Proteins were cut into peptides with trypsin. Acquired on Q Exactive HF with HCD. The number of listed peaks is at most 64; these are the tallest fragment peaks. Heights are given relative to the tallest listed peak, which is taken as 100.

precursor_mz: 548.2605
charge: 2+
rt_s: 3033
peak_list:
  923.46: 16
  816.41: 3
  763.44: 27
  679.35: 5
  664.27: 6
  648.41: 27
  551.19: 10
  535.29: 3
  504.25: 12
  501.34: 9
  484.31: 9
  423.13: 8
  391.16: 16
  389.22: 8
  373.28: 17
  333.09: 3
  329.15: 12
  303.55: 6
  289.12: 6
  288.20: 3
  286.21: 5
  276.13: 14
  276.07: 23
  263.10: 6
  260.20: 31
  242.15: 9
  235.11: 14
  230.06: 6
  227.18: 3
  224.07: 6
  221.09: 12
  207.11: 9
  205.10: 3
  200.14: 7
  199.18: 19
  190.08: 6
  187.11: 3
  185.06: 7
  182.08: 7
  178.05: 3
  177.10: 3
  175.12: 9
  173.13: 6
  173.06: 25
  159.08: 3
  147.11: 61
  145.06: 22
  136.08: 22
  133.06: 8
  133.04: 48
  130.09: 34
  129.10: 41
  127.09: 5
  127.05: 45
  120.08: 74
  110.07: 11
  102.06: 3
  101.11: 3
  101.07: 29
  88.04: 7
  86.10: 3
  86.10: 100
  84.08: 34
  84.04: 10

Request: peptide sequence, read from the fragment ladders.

The precursor m/z of 548.2605 at charge 2+ translates to a neutral mass of 1094.506 Da.

With water plus a proton (19.018) as the starting point, the y ladder from the C-terminus reads:
y1 147.11: +128.09 = K
y2 260.20: +113.09 = L/I
y3 373.28: +113.08 = L/I
y4 501.34: +128.06 = Q
y5 648.41: +147.07 = F
y6 763.44: +115.03 = D
y7 923.46: +160.02 = C(+57.02)
Going from the last y ion to the whole peptide (MH+): 172.05 = perhaps D + G (order unknown)

b ions: N-terminus first, starting mass one proton (1.007):
b2 173.06: +172.05 = perhaps D + G (order unknown)
b3 333.09: +160.03 = C(+57.02)

Sequence with mass gaps: <172.05>C(cam)DFQLLK. L is written for L/I.

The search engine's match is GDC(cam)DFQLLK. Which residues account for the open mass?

GD weighs 172.048, for the gap of 172.05.
Whole peptide: calculated 1094.507 Da, measured 1094.506.

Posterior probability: 0.99
Marked peaks:
147.11: y1
260.20: y2
373.28: y3
501.34: y4
648.41: y5
763.44: y6
923.46: y7
173.06: b2
333.09: b3
129.10: y1-18
130.09: y1-17
484.31: y4-17
145.06: a2
199.18: int(LL-28)
227.18: int(LL)
235.11: int(DF-28)
242.15: int(QL)
263.10: int(DF)
276.07: int(DC(cam))
276.13: int(FQ)
389.22: int(FQL)
391.16: int(DFQ)
423.13: int(C(cam)DF)
504.25: int(DFQL)
551.19: int(C(cam)DFQ)
84.04: Imm-Q-17
84.08: Imm-K-17
86.10: Imm-L/I
88.04: Imm-D
101.07: Imm-Q
101.11: Imm-K
120.08: Imm-F
133.04: Imm-C(cam)